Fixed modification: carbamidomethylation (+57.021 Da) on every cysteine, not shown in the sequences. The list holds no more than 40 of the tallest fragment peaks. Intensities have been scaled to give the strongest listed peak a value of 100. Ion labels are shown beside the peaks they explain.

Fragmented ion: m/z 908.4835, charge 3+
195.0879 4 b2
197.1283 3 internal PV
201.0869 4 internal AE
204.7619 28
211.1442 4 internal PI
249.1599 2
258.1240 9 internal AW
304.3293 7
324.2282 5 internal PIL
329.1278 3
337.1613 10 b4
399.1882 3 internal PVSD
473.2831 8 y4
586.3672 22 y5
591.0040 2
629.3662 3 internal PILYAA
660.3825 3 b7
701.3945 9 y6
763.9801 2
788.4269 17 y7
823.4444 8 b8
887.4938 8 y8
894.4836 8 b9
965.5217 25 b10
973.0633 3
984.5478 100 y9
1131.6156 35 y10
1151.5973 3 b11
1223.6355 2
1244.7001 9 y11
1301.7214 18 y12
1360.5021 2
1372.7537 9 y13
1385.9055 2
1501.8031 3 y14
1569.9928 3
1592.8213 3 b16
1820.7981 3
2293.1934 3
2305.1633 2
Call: GHAAPILYAAWAEAGLFPVSDLANLR
Probability: 0.99
Elemental formula: C127H191N33O34
Calculated mass: 2722.4231 Da
Mass error: +2.0 ppm
Matched intensity: 84%
Stretches of unproven order: G1-H2, P5-L7, A23-R26

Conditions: The peptides result from digestion with trypsin. Recorded on Q Exactive.